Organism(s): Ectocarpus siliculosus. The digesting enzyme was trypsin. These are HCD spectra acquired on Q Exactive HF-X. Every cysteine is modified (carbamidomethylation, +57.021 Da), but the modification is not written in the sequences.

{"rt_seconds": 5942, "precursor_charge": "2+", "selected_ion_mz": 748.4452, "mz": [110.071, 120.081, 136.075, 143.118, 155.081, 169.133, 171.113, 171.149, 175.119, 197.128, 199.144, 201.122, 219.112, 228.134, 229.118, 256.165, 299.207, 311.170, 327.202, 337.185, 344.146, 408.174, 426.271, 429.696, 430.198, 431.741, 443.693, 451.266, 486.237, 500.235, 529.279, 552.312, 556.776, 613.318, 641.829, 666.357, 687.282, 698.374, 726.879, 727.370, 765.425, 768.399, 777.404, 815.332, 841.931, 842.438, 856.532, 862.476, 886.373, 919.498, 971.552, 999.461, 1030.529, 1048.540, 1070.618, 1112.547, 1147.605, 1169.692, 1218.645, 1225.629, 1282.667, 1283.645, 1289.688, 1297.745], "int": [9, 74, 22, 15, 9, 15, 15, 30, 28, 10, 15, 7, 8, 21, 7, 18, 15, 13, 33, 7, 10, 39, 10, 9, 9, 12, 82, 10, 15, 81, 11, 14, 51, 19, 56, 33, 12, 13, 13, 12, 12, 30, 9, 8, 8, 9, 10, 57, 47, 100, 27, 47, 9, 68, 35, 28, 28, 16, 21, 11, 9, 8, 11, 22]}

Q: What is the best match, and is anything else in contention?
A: VVGAVVDEIINLVR - secure, 99%

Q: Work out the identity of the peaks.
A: 175.119 y1, 856.532 y7, 971.552 y8, 1070.618 y9, 1169.692 y10, 1297.745 y12, 199.144 b2, 256.165 b3, 327.202 b4, 426.271 b5, 171.149 a2, 299.207 a4
Probable co-eluting peptide: DRHYDAGALLLGLGTFAAVEGPVNTYLR (4+, m/z 748.14): 451.266 y3, 552.312 y4, 666.357 y5, 687.282 b5, 765.425 y6, 862.476 y7, 919.498 y8, 999.461 b9, 1048.540 y9, 1112.547 b10, 1147.605 y10, 1218.645 y11, 1225.629 b11, 1289.688 y12